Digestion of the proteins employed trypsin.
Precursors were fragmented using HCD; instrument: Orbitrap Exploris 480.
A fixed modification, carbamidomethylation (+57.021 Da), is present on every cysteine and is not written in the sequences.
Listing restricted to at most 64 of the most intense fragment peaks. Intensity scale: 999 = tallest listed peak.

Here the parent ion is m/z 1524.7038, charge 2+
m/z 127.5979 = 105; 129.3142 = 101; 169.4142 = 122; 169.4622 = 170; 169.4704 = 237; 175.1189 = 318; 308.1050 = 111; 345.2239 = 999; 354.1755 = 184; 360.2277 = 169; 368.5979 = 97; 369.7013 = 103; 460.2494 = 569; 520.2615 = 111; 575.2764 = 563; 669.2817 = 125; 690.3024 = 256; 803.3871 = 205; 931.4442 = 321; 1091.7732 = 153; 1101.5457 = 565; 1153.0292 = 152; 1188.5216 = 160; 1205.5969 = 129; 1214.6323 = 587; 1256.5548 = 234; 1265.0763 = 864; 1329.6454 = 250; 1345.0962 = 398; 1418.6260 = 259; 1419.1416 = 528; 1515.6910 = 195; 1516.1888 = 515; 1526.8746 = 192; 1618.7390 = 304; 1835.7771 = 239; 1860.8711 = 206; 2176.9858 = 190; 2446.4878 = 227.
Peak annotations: y1 +R 175.1189 | y3 +GI 345.2239 | y4 +D 460.2494 | y5 +D 575.2764 | y6 +D 690.3024 | y7 +I 803.3871 | y8 +Q 931.4442 | y10 +GI 1101.5457 | y11 +I 1214.6323 | y14 +CED 1618.7390 | y16 +NK 1860.8711 | y22++ 1265.0763 | y23++ +C 1345.0962 | y24++ +F 1418.6260 | b3 +LVF 360.2277 | b4 +C 520.2615 | b10 1188.5216 | y22-NH3++ 1256.5548 | precursor-H2O++ 1515.6910 | precursor-NH3++ 1516.1888 | internal-FC 308.1050 | internal-PQQ 354.1755 | internal-PQQAED 669.2817
Candidates:
1) LVFCPQQAEDNKCEDIGIQIDDDGIR 99%
Modifications: only the fixed ones; Formula: C127H202N36O47S2; Precursor mass error: -1.1 ppm; Cleavages seen: 14 of 25; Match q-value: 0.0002; Protein: Kunitz-type trypsin inhibitor KTI1 (KTI1, P25272); Organism: Glycine max; Precursor neutral mass: 3047.393 Da; Residues the ladder does not order: L1-V2, P5-D10, N11-K12, C13-D15, G17-I18, G24-I25